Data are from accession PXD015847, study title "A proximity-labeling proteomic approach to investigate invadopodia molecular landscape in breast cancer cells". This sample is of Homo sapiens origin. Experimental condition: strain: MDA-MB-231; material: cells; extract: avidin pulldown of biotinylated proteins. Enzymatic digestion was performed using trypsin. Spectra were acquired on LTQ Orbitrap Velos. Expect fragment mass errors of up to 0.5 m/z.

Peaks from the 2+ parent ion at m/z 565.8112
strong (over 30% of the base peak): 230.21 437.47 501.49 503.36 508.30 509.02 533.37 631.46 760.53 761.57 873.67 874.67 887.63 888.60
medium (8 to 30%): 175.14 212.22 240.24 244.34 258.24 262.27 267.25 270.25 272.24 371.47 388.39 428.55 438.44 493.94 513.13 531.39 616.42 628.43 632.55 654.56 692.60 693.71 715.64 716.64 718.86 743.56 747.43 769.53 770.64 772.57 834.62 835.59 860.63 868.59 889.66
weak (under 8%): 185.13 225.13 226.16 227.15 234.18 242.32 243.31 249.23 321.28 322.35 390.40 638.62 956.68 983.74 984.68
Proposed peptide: (+57.02)-SLIEKDVNR [favoured, 80%]
Explained peaks: 175.14 y1, 388.39 y3, 503.36 y4, 631.46 y5, 760.53 y6, 873.67 y7, 437.47 y7++, 493.94 y8++, 258.24 b2, 371.47 b3, 628.43 b5, 743.56 b6, 956.68 b8, 272.24 y2-NH3, 240.24 b2-H2O, 230.21 a2, 632.55 y5 13C, 761.57 y6 13C, 874.67 y7 13C